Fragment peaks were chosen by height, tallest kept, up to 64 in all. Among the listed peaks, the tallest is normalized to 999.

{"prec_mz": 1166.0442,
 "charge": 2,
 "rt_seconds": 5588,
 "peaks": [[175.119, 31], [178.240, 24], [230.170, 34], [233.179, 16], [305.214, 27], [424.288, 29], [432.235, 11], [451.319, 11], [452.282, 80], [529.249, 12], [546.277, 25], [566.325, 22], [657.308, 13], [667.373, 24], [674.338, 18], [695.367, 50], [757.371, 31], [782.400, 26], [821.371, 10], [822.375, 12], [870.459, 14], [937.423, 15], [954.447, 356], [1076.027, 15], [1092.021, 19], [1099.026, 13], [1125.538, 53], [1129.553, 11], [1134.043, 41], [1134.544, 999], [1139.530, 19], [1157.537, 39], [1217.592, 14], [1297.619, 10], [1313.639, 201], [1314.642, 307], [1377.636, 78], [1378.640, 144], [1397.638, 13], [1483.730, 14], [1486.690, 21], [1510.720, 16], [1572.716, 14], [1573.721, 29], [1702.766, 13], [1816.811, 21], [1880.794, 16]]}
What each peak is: 175.12 is y1+; 432.24 is y3+; 546.28 is y4+; 674.34 is y5+; 821.37 is y6+; 1377.64 is y11+; 452.28 is b1+; 566.33 is b2+; 695.37 is b3+; 782.40 is b4+; 954.45 is b6+; 1397.64 is b10+; 1510.72 is b11+; 529.25 is y4-NH3+; 657.31 is y5-NH3+; 757.37 is y6-CH4SO+; 870.46 is y7-CH4SO+; 1129.55 is y9-CH4SO+; 1313.64 is y11-CH4SO+; 1572.72 is y14-CH4SO+; 937.42 is b6-NH3+; 424.29 is a1+; 667.37 is a3+; 1134.04 is parent-CH4SO++; 1157.54 is parent-NH3++; 305.21 is intact tag; 1314.64 is y11-CH4SO+ isotope
Proposed peptide: [+304.2071]-FNESGDPSC[+57.0215]VIM[+15.9949]QNWAR (99%)
Monoisotopic mass: 2330.0744 Da; Error: -0.3 ppm; Backbone bonds with an ion: 11 of 16; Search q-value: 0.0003; Organism: Homo sapiens; Order not fixed by the main ion series: G5-D6, P7-V10, W15-A16

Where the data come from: The biological source of the sample is Homo sapiens. Experimental condition: strain: GSC456; material: glioblastoma stem cells; health: glioblastoma; fraction: 04. Cleaved with trypsin. The measurements used Orbitrap Fusion Lumos as the mass spectrometer and HCD for fragmentation.